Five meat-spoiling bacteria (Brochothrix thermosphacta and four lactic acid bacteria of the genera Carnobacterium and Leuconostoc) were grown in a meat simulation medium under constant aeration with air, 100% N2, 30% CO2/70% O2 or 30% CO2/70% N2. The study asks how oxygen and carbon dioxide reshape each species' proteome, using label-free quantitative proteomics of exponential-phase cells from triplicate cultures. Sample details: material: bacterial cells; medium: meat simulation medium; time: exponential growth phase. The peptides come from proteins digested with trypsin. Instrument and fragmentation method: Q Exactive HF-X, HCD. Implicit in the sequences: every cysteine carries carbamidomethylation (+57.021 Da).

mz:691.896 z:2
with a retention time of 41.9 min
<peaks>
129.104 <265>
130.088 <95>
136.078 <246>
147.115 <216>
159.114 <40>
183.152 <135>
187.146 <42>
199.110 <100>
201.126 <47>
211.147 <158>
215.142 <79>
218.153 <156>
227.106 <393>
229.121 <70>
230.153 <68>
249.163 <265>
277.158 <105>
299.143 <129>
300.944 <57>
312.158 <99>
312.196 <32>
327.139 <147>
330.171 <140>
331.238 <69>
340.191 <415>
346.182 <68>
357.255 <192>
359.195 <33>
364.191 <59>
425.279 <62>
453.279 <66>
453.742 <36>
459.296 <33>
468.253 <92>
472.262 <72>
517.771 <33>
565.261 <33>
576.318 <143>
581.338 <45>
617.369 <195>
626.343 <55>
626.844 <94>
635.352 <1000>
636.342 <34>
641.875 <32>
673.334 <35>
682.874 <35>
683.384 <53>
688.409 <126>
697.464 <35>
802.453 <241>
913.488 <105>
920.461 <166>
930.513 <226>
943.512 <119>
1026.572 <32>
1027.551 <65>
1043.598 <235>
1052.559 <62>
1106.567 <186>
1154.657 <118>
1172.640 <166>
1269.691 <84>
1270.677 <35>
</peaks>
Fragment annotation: 129.104: y1-H2O, 130.088: y1-NH3, 147.115: y1, 183.152: a2, 199.110: internal PE-CO, 201.126: y2-NH3, 211.147: b2, 218.153: y2, 227.106: internal PE, 312.196: a3, 331.238: y3, 340.191: b3, 425.279: a4, 453.279: b4, 459.296: y4, 468.253: internal PEIQ, 581.338: b5, 617.369: y6, 626.343: y12-H2O(2+), 626.844: y12-NH3(2+), 635.352: y12(2+), 683.384: prec-NH3(2+), 688.409: y7, 802.453: y8, 913.488: y9-NH3, 930.513: y9, 1026.572: y10-NH3, 1043.598: y10, 1052.559: b10, 1172.640: y11, 1269.691: y12
ID: IPEIQNAGTQLAK - firm, 99%
PTMs: none
Formula: C60H103N17O20
Calculated monoisotopic mass: 1381.7565 Da
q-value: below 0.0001
Neutral mass: 1381.777 Da
Stretches of unproven order: G8-T9